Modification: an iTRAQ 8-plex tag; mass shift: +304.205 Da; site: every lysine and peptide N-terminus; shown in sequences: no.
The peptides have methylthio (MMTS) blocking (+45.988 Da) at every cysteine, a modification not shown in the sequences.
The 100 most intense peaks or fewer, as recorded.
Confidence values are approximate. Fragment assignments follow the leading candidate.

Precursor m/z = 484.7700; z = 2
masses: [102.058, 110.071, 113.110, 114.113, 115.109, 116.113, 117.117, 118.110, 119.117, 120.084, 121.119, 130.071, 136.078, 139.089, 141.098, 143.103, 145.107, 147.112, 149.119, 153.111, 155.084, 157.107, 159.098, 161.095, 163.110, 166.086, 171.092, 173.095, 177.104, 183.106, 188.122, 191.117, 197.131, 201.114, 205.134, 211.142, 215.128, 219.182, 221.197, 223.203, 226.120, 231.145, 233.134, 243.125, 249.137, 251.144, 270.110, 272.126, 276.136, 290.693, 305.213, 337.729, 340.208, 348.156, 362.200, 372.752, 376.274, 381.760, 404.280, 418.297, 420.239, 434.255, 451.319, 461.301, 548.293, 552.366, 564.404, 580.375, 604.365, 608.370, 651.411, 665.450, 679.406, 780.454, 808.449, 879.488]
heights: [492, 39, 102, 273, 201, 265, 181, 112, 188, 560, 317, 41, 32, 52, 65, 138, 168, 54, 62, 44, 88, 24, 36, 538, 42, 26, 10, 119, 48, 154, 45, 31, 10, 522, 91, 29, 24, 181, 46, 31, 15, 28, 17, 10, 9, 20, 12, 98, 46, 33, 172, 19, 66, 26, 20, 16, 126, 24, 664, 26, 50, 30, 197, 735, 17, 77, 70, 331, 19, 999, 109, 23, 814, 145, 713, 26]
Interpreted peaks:
- 113.110: reporter ion
- 114.113: reporter ion
- 115.109: reporter ion
- 116.113: reporter ion
- 117.117: reporter ion
- 118.110: reporter ion
- 119.117: reporter ion
- 121.119: reporter ion
- 272.126: y3-H2O
- 305.213: intact tag
- 348.156: int. FAE
- 404.280: b1
- 461.301: b2
- 580.375: a3
- 608.370: b3
- 651.411: a4
- 679.406: b4
- 780.454: a5
- 808.449: b5
- 879.488: b6
Putative peptide: VGFAEAA
Match probability: 0.98
Modifications: only the fixed ones
Monoisotopic mass: 967.5282 Da
Explained intensity: 57%
Bonds covered: 6 of 6
Precursor neutral mass: 967.525 Da

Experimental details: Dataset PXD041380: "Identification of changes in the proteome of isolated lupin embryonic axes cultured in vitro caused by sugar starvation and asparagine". The study's record names Lupinus albus and Lupinus mutabilis. Experimental condition: material: embryonic axes; time: 96 h in vitro culture; medium: Heller medium. For digestion, trypsin was used. Tandem mass spectra were obtained on Q Exactive.